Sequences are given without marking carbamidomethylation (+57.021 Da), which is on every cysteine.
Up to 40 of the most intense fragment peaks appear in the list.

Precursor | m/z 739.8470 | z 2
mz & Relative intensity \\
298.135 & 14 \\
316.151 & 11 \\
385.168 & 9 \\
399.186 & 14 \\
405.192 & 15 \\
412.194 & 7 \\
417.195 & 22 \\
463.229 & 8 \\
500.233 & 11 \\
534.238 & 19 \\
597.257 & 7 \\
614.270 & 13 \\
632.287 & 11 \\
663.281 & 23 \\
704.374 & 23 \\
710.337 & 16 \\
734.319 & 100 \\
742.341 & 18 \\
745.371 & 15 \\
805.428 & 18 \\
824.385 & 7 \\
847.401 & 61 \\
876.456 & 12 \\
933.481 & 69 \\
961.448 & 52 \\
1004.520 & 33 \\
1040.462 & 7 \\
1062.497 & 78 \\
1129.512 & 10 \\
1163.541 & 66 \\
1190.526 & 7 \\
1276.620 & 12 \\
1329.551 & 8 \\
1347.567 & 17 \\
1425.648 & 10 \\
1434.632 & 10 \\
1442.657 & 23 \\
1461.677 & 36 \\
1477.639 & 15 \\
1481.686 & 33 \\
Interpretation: SDLTTNLAEEEEK (confidence 99%)
Molecular formula: C60H99N15O28
Precursor mass error: +0.7 ppm
Share of listed intensity explained: 57%
Cleavages seen: 9 of 12
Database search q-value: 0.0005
Protein: Myosin-11 (Myh11, O08638)
Species: Mus musculus
Stretches of unproven order: S1-D2, E11-K13
Fragment matches:
mz,ion
298.135,b(3)-H2O+
316.151,b(3)+
399.186,b(4)-H2O+
405.192,y(3)+
417.195,b(4)+
500.233,b(5)-H2O+
534.238,y(4)+
614.270,b(6)-H2O+
632.287,b(6)+
663.281,y(5)+
734.319,y(6)+
745.371,b(7)+
847.401,y(7)+
961.448,y(8)+
1062.497,y(9)+
1163.541,y(10)+
1276.620,y(11)+

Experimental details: This one is from Mus musculus. Experimental condition: material: sperm from caudal epididymis; time: 8 weeks old; multiplexed genotypes: Tmem232 knockout and wild type. Digestion of the proteins employed trypsin. The mass spectrometer was timsTOF Pro. Where isotope peaks gave a fragment's charge, it was converted to its singly charged m/z.